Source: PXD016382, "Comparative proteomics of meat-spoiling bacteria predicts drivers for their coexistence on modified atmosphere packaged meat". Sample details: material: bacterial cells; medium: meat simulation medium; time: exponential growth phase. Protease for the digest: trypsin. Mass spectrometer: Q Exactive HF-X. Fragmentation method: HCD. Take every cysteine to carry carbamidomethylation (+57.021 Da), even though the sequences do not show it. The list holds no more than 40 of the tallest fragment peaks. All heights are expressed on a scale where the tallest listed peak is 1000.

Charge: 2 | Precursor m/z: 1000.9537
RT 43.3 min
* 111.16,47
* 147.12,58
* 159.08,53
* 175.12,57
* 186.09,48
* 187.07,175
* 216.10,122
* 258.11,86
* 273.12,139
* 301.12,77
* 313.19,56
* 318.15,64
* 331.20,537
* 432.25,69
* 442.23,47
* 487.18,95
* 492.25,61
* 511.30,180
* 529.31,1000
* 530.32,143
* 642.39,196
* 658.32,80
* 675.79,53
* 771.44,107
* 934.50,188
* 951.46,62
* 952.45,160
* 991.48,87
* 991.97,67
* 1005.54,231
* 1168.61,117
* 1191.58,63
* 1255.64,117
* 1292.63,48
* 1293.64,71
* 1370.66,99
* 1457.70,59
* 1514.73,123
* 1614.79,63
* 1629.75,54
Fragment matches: 147.12: y_1, 159.08: a_2, 186.09: AN internal, 187.07: b_2, 258.11: b_3, 301.12: AND internal, 313.19: y_3-18, 331.20: y_3, 432.25: y_4, 487.18: b_5, 511.30: y_5-18, 529.31: y_5, 642.39: y_6, 771.44: y_7, 934.50: y_8, 1005.54: y_9, 1168.61: y_10, 1255.64: y_11, 1370.66: y_12, 1457.70: y_13, 1514.73: y_14, 1629.75: y_15
Suggested sequence: GEANDGSDSYAYEIPTPSK
Chance of being right: 0.99
Lower-ranked matches: nothing close
Theoretical neutral mass: 1999.8647 Da | Matched intensity: 72% | Bond coverage: 16 of 18